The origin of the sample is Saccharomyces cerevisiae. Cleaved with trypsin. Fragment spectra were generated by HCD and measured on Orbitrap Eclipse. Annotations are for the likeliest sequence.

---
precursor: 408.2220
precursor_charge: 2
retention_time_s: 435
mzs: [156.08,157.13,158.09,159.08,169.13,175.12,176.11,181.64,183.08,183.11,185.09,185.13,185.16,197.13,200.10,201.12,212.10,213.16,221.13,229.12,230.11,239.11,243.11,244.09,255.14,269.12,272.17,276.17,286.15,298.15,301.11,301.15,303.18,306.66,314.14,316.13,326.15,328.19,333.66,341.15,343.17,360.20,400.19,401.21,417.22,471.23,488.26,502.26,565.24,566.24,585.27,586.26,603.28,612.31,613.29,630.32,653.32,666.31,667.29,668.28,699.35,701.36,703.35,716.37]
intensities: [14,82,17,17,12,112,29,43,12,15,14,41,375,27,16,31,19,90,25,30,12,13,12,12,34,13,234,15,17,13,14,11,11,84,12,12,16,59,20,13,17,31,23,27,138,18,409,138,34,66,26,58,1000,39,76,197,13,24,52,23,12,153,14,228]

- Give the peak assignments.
  175.12 (y1 +R); 303.18 (y2 +Q); 360.20 (y3 +G); 417.22 (y4 +G); 488.26 (y5 +A); 603.28 (y6 +D); 716.37 (y7 +L); 213.16 (b2 +VL); 328.19 (b3 +D); 158.09 (y1-NH3); 286.15 (y2-NH3); 343.17 (y3-NH3); 400.19 (y4-NH3); 471.23 (y5-NH3); 585.27 (y6-H2O); 586.26 (y6-NH3); 185.16 (a2); 201.12 (LD-CO internal); 229.12 (LD internal); 243.11 (GGQ internal); 244.09 (DAG internal); 301.11 (DAGG internal); 314.14 (AGGQ internal)

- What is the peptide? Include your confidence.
  VLDAGGQR - 0.99
Apparently also in the isolation window: LAQTEPR (2+, m/z 407.72): 185.13 (b2); 272.17 (y2); 401.21 (y3); 502.26 (y4); 630.32 (y5); 701.36 (y6)